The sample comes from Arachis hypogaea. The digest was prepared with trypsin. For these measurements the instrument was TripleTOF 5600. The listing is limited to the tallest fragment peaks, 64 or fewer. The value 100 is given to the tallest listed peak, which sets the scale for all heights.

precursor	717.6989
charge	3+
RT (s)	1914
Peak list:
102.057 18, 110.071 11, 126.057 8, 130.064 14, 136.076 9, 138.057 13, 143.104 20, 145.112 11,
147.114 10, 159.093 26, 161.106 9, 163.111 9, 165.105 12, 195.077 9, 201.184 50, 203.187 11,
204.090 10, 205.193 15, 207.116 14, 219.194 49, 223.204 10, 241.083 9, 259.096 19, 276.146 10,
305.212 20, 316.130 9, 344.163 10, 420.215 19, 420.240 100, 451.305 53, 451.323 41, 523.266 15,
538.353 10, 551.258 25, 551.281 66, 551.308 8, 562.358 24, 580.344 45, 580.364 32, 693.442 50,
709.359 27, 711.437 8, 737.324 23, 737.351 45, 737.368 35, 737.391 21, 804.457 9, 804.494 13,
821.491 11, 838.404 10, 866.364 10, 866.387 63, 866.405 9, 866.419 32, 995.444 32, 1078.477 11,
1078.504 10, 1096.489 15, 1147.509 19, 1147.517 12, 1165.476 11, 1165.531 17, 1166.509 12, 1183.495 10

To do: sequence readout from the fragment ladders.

The uncharged mass of the precursor at m/z 717.6989 (3+) is 2150.075 Da.

y fragments, read from the C-terminus, starting with one water and one proton (19.018):
y1 451.323: +432.305 = K(+304.21)
y2 580.364: +129.041 = E
y3 693.442: +113.078 = L/I
y4 821.491: +128.049 = Q
Remainder from the last y ion to MH+: 1329.59 = an unresolved gap

The b ladder begins at 1.007 (a proton) and is read from the N-terminus:
b1 420.240: +419.233 = D with the terminal +304.21
b2 551.281: +131.041 = M
b3 737.368: +186.087 = W
b4 866.405: +129.037 = E
b5 995.444: +129.039 = E
b6 1096.489: +101.045 = T

Across the two ladders, b 1096.489 to the complement of y 821.491: 234.11 = tentatively A + Y, or F + S, or H + P, order unknown

Partial sequence: (itraq8)-DMWEET{234.11}QLEK(itraq8). Each L may be isoleucine.

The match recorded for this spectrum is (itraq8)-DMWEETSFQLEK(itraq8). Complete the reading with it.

Gap 234.11 -> SF (234.100)
Its calculated mass is 2150.082 Da, and the precursor gives 2150.075.

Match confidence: 0.99
Assignments:
451.323,y(1)
580.364,y(2)
693.442,y(3)
821.491,y(4)
866.419,y(11)++
420.240,b(1)
551.281,b(2)
737.368,b(3)
866.405,b(4)
995.444,b(5)
1096.489,b(6)
562.358,y(2)-H2O
1078.477,b(6)-H2O
1165.531,b(7)-H2O
709.359,a(3)
838.404,a(4)
102.057,E immonium
159.093,W immonium
305.212,intact tag